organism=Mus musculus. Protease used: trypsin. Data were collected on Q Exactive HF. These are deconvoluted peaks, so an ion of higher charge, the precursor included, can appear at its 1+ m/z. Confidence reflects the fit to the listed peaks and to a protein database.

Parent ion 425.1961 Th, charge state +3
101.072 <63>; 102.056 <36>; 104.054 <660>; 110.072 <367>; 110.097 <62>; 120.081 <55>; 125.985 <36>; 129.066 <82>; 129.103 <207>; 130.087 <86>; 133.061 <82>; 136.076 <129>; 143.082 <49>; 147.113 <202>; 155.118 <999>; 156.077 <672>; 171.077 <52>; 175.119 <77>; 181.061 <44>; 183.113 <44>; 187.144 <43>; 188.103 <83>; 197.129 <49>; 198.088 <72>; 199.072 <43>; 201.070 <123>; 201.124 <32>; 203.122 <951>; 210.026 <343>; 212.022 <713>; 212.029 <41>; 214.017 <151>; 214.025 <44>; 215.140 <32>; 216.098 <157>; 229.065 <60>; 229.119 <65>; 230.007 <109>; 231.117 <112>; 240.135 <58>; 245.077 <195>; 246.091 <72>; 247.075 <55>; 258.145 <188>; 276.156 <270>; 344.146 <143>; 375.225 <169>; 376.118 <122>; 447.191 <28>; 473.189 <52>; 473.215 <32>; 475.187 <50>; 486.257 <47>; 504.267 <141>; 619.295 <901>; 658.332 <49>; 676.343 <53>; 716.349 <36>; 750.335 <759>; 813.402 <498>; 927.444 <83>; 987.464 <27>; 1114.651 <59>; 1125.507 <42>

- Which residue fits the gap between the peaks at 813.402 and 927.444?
  Gap of 114.042 observed, consistent with residue mass 114.043 for asparagine (N).

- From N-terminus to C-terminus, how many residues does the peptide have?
  Residues: 11.

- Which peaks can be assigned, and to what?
  156.077 [y1] | 473.215 [y4] | 716.349 [y6] | 813.402 [y7] | 927.444 [y8] | 246.091 [b2] | 1125.507 [y10-NH3] | 229.065 [b2-NH3] | 658.332 [PSRGPY internal] | 104.054 [immonium M] | 110.072 [immonium H] | 136.076 [immonium Y]

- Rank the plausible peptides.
  MNTNPSRGPYH [high]

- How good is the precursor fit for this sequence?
  The m/z should be 425.1963 in theory, so the error is -0.4 ppm.